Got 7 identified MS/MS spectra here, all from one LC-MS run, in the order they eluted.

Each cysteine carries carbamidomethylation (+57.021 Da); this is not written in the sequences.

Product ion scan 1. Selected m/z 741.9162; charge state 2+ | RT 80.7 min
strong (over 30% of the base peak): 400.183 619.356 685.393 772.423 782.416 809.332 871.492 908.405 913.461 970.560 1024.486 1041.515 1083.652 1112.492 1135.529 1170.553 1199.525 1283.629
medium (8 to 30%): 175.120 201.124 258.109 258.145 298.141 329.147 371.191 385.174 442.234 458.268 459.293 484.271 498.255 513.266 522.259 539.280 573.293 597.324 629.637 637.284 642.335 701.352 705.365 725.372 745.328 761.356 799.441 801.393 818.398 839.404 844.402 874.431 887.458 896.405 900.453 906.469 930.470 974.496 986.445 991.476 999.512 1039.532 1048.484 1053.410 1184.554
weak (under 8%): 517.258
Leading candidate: AADAAIVVSPEAIQK
Probability correct: 99%
Molecular formula: C65H111N17O22
Mass error: +6.0 ppm
Intensity explained: 29%
Precursor neutral mass: 1481.818 Da
Residues the ladder does not order: A1-D3, P10-E11, A12-K15
Peak labels:
* 459.293 = y4
* 685.393 = y6
* 772.423 = y7
* 871.492 = y8
* 970.560 = y9
* 1083.652 = y10
* 258.109 = b3
* 329.147 = b4
* 400.183 = b5
* 513.266 = b6
* 258.145 = y2-NH3
* 298.141 = internal PEA
* 371.191 = internal DAAI
* 385.174 = internal SPEA
* 442.234 = internal EAIQ

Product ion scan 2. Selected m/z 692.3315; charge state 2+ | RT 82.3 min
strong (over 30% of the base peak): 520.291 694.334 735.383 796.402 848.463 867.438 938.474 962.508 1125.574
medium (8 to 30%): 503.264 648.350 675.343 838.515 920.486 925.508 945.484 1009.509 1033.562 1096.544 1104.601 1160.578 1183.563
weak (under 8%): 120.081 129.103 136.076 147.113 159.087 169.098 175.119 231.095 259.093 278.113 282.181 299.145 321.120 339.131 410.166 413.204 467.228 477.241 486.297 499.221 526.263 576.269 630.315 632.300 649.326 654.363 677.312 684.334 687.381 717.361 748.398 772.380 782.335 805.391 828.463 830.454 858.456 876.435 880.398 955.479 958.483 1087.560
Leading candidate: EASSAAAFEPTFR
Probability correct: 99%
Molecular formula: C61H90N16O21
Mass error: +1.3 ppm
Intensity explained: 32%
Organism: Toxoplasma gondii
Precursor neutral mass: 1382.648 Da
Residues the ladder does not order: E1-A2, P10-F12
Peak labels:
* 175.119 = y1
* 520.291 = y4
* 649.326 = y5
* 796.402 = y6
* 867.438 = y7
* 938.474 = y8
* 1009.509 = y9
* 1096.544 = y10
* 1183.563 = y11
* 503.264 = y4-NH3
* 632.300 = y5-NH3
* 499.221 = b6-H2O
* 120.081 = imm(F)

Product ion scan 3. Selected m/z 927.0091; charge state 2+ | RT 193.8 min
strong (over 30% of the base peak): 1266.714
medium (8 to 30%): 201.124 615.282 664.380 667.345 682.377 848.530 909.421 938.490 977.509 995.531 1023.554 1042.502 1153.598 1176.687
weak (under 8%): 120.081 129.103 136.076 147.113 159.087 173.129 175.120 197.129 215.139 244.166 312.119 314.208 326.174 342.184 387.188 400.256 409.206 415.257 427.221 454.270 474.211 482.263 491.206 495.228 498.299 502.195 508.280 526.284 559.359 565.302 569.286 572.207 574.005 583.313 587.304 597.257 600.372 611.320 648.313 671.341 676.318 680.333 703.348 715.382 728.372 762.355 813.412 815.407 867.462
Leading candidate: TVITGDPMLPIDTVGVPK
Probability correct: 99%
Molecular formula: C83H141N19O26S
Mass error: +1.1 ppm
Intensity explained: 36%
Organism: Toxoplasma gondii
Precursor neutral mass: 1852.004 Da
Residues the ladder does not order: T1-V2, G5-D6, P7-D12, T13-V14, G15-V16
Peak labels:
* 147.113 = y1
* 244.166 = y2
* 400.256 = y4
* 600.372 = y6
* 1266.714 = y12
* 201.124 = b2
* 314.208 = b3
* 415.257 = b4
* 587.304 = b6
* 129.103 = y1-H2O
* 454.270 = b5-H2O
* 173.129 = a2
* 326.174 = internal PID
* 342.184 = internal PML
* 387.188 = internal ITGD
* 427.221 = internal PIDT
* 583.313 = internal PIDTVG

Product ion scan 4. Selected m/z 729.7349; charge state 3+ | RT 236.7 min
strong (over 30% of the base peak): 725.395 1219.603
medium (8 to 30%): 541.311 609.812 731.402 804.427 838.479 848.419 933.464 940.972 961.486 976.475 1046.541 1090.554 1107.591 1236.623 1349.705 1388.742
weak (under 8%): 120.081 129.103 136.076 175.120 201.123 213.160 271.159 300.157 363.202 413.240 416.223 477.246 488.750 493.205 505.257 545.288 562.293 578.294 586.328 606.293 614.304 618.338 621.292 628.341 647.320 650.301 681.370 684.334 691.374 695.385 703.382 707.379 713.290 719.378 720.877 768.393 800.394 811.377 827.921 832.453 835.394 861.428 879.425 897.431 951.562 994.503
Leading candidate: QFIPHLEELELLPSPATPR
Probability correct: 90%
Molecular formula: C101H159N25O29
Mass error: +4.3 ppm
Intensity explained: 57%
Organism: Toxoplasma gondii
Precursor neutral mass: 2186.183 Da
Residues the ladder does not order: Q1-E8, P15-P18
Peak labels:
* 175.120 = y1
* 541.311 = y5
* 271.159 = y5++
* 628.341 = y6
* 725.395 = y7
* 363.202 = y7++
* 838.479 = y8
* 951.562 = y9
* 994.503 = b8
* 1107.591 = b9
* 1236.623 = b10
* 1349.705 = b11
* 707.379 = y7-H2O
* 488.750 = b8-H2O++
* 1090.554 = b9-NH3
* 545.288 = b9-H2O++
* 1219.603 = b10-NH3
* 609.812 = b10-H2O++
* 477.246 = internal PHLE
* 606.293 = internal PHLEE
* 719.378 = internal PHLEEL
* 120.081 = imm(F)

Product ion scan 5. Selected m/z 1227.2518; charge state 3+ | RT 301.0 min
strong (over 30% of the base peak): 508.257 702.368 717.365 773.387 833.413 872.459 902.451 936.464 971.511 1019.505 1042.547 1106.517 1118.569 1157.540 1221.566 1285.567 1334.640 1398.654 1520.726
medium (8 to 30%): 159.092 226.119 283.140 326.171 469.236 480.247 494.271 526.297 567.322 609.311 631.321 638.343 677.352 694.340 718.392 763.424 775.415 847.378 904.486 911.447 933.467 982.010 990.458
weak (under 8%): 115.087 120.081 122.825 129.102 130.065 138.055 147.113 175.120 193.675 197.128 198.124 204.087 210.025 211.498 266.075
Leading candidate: VSPQGPQPLDVTTTGSALCWWLDSM(+15.99)YAAHM(+15.99)SLK
Probability correct: 90%
Molecular formula: C162H247N41O51S3
Mass error: +4.9 ppm
Intensity explained: 46%
Organism: Toxoplasma gondii
Precursor neutral mass: 3678.734 Da
Residues the ladder does not order: V1-G5, P6-Q7, P8-L9, T12-W21, D23-M25, M30-L32
Peak labels:
* 147.113 = y1
* 494.271 = y4
* 631.321 = y5
* 702.368 = y6
* 773.387 = y7
* 936.464 = y8
* 1285.567 = y11
* 1398.654 = y12
* 469.236 = b5
* 694.340 = b7
* 904.486 = b9
* 1019.505 = b10
* 1118.569 = b11
* 129.102 = y1-H2O
* 567.322 = y5-CH4SO
* 872.459 = y8-CH4SO
* 1334.640 = y12-CH4SO
* 1221.566 = p-NH3+++
* 283.140 = internal PQG
* 326.171 = internal PLD
* 159.092 = imm(W)

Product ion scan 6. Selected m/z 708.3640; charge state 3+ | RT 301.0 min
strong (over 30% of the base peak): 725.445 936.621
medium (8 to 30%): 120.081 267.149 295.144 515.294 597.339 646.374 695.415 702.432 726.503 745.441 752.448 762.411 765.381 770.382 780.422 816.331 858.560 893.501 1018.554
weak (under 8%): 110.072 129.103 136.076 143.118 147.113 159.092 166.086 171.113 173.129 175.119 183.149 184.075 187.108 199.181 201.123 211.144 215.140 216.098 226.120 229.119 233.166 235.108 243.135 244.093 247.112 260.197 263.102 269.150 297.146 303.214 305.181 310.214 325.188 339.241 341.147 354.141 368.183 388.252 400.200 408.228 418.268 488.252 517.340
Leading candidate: VADQLESFSQSWVEVLSAK
Probability correct: 90%
Molecular formula: C95H147N23O32
Mass error: +5.6 ppm
Intensity explained: 21%
Precursor neutral mass: 2122.070 Da
Residues the ladder does not order: V1-A2, D3-Q10, S11-W12, S17-A18
Peak labels:
* 147.113 = y1
* 305.181 = y3
* 418.268 = y4
* 517.340 = y5
* 646.374 = y6
* 745.441 = y7
* 1018.554 = y9
* 171.113 = b2
* 129.103 = y1-H2O
* 201.123 = y2-NH3
* 143.118 = a2
* 120.081 = imm(F)
* 159.092 = imm(W)

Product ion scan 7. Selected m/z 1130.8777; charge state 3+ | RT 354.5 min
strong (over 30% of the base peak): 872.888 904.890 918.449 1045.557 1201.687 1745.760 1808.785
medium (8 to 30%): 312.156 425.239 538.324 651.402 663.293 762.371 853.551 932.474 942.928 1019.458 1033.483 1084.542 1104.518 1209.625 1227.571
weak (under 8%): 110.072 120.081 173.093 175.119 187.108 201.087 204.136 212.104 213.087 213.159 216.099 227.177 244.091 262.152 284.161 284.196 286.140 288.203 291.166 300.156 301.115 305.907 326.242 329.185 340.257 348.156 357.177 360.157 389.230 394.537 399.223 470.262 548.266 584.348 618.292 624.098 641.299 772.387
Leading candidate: EAFPDVLLLADVALDPYSSM(+15.99)GHDGVVDEQSGK
Probability correct: 90%
Molecular formula: C148H228N36O53S
Mass error: +4.1 ppm
Intensity explained: 59%
Organism: Toxoplasma gondii
Precursor neutral mass: 3389.611 Da
Residues the ladder does not order: E1-A2, P4-L7, L8-D15, P16-M20, G21-H22, G24-V25, E28-Q29, G31-K32
Peak labels:
* 204.136 = y2
* 291.166 = y3
* 548.266 = y5
* 663.293 = y6
* 762.371 = y7
* 918.449 = y9
* 1033.483 = y10
* 1227.571 = y12
* 1808.785 = y17
* 904.890 = y17++
* 201.087 = b2
* 348.156 = b3
* 772.387 = b7
* 187.108 = y2-NH3
* 872.888 = y17-CH4SO++
* 641.299 = b6-H2O
* 173.093 = a2
* 213.087 = internal PD
* 213.159 = internal VL
* 216.099 = internal QS
* 227.177 = internal LL
* 284.196 = internal VAL
* 286.140 = internal ADV
* 300.156 = internal LAD
* 312.156 = internal PDV
* 326.242 = internal VLL
* 340.257 = internal LLL
* 357.177 = internal ADVA
* 360.157 = internal FPD
* 399.223 = internal LADV
* 425.239 = internal PDVL
* 538.324 = internal PDVLL
* 110.072 = imm(H)
* 120.081 = imm(F)

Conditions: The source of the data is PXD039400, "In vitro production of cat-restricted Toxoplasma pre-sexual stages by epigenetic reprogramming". Species in the dataset: Homo sapiens and Toxoplasma gondii RH. The sample: strain: RH AP2XII-1 mAID / AP2XI-2 mAID; material: infected human foreskin fibroblast cells; genotype: AP2XII-1 and AP2XI-2 conditional double knockdown (auxin-inducible degron); treatment: indole-3-acetic acid (AP2 depletion); time: 48 h; medium: DMEM with 10% fetal bovine serum. The digest was prepared with trypsin. Source instrument: Q Exactive HF.